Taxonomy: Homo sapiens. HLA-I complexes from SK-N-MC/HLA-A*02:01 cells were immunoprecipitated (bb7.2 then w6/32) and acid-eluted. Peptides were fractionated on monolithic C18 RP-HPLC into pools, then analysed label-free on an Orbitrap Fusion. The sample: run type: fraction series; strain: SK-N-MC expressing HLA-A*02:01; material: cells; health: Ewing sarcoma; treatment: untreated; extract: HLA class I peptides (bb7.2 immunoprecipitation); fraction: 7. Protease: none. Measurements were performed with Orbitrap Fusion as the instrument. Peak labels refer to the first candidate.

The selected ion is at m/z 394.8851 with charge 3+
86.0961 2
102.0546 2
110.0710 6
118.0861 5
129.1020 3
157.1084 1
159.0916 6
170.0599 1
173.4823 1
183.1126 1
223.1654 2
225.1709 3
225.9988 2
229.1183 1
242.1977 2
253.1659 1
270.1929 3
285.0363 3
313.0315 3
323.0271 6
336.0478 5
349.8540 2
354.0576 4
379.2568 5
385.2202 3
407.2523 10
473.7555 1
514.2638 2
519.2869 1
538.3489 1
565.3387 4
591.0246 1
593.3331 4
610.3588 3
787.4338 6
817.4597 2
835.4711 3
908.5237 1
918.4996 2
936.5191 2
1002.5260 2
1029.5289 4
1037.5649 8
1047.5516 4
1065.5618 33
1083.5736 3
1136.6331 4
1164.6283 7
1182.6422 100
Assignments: 86.10 imm L/I; 102.05 imm E; 110.07 imm H; 118.09 y1; 159.09 imm W; 229.12 y2-H2O; 242.20 a2; 253.17 b2-NH3; 270.19 b2; 379.26 a3; 407.25 b3; 565.34 a4; 593.33 b4; 817.46 b6-H2O; 835.47 b6; 908.52 a7; 918.50 b7-H2O; 936.52 b7; 1037.56 a8; 1047.55 b8-H2O; 1065.56 b8; 1182.64 precursor
Interpretation: RLHWKNTEV (confidence 0.99)
Modified residues: none; Formula: C53H83N17O14; Error: +2.5 ppm; Explained intensity: 73%; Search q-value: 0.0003; Species: Homo sapiens; Measured neutral mass: 1181.633 Da